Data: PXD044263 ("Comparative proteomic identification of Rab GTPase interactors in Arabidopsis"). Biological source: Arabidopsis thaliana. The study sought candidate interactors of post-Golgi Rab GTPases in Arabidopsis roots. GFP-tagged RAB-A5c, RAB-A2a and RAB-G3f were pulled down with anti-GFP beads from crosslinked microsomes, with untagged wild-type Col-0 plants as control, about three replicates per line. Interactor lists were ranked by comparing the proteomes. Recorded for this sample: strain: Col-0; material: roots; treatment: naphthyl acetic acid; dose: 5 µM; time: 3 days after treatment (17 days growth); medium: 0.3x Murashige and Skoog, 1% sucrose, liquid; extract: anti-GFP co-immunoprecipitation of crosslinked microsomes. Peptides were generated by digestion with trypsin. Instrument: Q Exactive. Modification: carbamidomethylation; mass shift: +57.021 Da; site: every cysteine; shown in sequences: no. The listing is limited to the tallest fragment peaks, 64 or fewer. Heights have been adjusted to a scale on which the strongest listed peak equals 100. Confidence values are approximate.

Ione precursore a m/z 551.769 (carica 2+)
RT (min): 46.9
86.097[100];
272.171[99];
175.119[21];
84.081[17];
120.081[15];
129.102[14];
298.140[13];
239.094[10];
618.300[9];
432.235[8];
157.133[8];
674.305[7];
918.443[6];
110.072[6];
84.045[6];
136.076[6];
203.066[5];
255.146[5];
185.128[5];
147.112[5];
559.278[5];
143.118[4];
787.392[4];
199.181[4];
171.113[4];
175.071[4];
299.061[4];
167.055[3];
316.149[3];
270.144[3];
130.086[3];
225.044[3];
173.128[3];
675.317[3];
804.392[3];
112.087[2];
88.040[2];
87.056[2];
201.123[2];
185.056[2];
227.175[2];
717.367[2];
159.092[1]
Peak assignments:
y1	175.119
y2	272.171
y5	559.278
y6	674.305
y7	787.392
b2	203.066
b3	316.149
y2-NH3	255.146
b2-H2O	185.056
b3-H2O	298.140
a1	88.040
a2	175.071
internal SL-CO	173.128
internal LL-CO	199.181
internal SL	201.123
internal LL	227.175
imm(L/I)	86.097
imm(R-NH3)	112.087
Candidate: DSLLDATDPR
Confidence: 0.90
PTMs: none; Explained intensity: 66%; Bond coverage: 6 of 9; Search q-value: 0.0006; Order not shown by the fragments: D1-S2, A6-D8
Looks chimeric with: LANSVADAWR, charge 2, m/z 551.79; its peaks: b2 185.128, y3 432.235, y5 618.300, y6 717.367, y7 804.392, y8 918.443